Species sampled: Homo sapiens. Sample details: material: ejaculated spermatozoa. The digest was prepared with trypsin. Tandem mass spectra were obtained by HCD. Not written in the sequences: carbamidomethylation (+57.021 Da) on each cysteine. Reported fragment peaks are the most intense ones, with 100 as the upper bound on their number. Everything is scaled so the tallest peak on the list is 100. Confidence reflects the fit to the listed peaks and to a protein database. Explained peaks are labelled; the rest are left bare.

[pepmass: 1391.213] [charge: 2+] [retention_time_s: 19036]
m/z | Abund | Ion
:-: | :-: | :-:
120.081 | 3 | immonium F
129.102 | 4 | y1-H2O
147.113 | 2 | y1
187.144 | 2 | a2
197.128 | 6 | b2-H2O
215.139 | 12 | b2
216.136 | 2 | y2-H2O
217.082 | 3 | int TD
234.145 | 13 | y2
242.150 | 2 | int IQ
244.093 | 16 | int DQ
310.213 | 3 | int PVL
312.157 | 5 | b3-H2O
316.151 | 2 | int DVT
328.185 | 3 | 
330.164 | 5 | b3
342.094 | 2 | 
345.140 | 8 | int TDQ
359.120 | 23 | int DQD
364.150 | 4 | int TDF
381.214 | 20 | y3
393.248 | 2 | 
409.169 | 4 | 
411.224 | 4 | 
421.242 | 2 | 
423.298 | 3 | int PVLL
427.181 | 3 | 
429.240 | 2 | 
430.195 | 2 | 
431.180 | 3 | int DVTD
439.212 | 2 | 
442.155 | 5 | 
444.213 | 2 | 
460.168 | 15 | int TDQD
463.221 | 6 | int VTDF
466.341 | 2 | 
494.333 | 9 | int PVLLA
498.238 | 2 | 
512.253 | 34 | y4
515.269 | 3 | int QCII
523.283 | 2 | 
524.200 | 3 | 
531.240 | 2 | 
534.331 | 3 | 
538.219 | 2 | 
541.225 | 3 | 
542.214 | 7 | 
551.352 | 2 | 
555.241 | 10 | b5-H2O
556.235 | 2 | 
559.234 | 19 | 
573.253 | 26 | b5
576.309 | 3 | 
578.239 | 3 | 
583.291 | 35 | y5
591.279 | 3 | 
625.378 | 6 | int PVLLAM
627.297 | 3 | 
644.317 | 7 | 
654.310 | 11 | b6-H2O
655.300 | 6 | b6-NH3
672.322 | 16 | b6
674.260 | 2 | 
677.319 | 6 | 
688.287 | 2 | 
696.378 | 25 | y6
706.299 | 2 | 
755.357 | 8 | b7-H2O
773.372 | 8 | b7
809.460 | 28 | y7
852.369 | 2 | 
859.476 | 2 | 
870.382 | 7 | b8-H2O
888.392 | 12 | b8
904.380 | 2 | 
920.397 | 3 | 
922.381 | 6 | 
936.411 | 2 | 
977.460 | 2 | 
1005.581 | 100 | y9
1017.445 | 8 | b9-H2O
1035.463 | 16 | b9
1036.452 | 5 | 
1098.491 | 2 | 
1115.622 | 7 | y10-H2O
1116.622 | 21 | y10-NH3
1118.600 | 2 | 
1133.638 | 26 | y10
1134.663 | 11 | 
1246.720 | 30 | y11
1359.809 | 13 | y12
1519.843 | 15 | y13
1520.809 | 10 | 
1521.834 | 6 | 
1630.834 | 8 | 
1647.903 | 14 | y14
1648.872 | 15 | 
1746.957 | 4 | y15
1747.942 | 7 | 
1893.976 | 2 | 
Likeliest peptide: LTDQDVTDFVQCIIQPVLLAMFSK
Probability: 0.99
Modified residues: only the fixed ones
Elemental formula: C125H201N29O38S2
Theoretical neutral mass: 2780.4129 Da
Source protein: Proteasome activator complex subunit 4 (PSME4, Q14997)
Taxon: Homo sapiens
Precursor neutral mass: 2780.411 Da
Order not fixed by the main ion series: L1-T2, Q4-D5, P16-V17